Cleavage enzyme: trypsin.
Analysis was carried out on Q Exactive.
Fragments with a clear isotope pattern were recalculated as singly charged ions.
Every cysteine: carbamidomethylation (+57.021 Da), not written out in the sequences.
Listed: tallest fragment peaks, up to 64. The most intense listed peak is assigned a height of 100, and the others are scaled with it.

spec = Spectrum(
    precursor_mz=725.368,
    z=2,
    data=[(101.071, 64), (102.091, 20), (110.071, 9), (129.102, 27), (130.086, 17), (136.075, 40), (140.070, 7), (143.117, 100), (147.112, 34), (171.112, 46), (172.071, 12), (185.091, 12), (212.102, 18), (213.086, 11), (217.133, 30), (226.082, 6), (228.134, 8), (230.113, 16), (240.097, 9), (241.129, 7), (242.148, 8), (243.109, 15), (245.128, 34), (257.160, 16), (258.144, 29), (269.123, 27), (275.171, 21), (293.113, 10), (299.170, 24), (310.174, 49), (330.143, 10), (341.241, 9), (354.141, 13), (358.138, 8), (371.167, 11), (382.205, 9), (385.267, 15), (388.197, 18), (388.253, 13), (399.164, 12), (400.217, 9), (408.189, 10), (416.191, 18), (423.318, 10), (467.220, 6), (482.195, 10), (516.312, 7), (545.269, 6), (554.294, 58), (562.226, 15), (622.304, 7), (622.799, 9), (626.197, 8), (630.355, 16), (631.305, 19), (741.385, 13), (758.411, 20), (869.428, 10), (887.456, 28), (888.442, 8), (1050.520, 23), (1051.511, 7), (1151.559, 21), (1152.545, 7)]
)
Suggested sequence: AVQTYEQNQIQK (confidence 99%)
Modifications: none; Molecular formula: C62H100N18O22; Calculated monoisotopic mass: 1448.7260 Da; Explained intensity: 58%; Bonds covered: 10 of 11; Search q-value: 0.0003; Measured neutral mass: 1448.721 Da
Peaks accounted for:
Imm-Q: 101.071
y1-H2O: 129.102
y1-NH3: 130.086
Imm-Y: 136.075
a2: 143.117
y1: 147.112
b2: 171.112
QT-H2O internal: 212.102
VQ internal: 228.134
QT internal: 230.113
QI internal: 242.148
QN internal: 243.109
y2-H2O: 257.160
y2-NH3: 258.144
y2: 275.171
YE internal: 293.113
b3: 299.170
QNQ internal: 371.167
b4-H2O: 382.205
y3: 388.253
b4: 400.217
y4: 516.312
b5-H2O: 545.269
y5: 630.355
y10-H2O++: 631.305
y6-NH3: 741.385
y6: 758.411
y7: 887.456
y8: 1050.520
y9: 1151.559